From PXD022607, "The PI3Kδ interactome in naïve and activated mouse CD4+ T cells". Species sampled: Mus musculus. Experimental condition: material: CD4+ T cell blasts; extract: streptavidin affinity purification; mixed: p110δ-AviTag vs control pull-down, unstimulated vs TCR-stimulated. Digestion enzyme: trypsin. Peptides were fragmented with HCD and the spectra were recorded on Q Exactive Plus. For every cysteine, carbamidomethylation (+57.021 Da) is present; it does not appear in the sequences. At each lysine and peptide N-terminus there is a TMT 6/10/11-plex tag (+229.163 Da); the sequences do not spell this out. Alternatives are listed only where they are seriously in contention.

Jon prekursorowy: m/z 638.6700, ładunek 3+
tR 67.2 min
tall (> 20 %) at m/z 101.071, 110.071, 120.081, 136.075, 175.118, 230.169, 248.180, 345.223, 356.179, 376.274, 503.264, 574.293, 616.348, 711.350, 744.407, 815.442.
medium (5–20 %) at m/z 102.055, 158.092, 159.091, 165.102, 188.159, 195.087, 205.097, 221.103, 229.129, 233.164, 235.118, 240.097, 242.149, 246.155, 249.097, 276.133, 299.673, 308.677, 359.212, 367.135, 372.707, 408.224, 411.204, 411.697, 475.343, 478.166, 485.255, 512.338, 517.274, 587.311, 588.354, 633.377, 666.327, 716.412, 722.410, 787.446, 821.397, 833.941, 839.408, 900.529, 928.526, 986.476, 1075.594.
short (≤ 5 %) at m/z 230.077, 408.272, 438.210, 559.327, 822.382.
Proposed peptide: EGSLQALFQHGGDVAR
Probability: 0.99
Alternatives: none
Modified residues: only the fixed ones; Theoretical neutral mass: 1912.9958 Da; Backbone bonds with an ion: 13 of 15; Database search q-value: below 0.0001; Precursor neutral mass: 1912.988 Da; Order not fixed by the main ion series: G2-S3, G12-D13
Fragment matches:
y(1)	175.118
y(2)	246.155
y(3)	345.223
y(5)	517.274
y(6)	574.293
y(7)	711.350
y(7)^2	356.179
y(8)	839.408
y(9)	986.476
b(1)	359.212
b(3)	503.264
b(4)	616.348
b(5)	744.407
b(6)	815.442
b(7)	928.526
b(8)	1075.594
y(1)-17	158.092
y(2)-17	229.129
y(8)-18	821.397
y(8)-17	822.382
y(8)-18^2	411.204
y(8)-17^2	411.697
b(3)-18	485.255
a(4)	588.354
a(5)	716.412
a(6)	787.446
a(7)	900.529
internal-HG	195.087
internal-GGD	230.077
internal-LQ	242.149
internal-FQ	276.133
internal-HGGD	367.135
imm Q	101.071
imm E	102.055
imm H	110.071
imm F	120.081
whole tag	230.169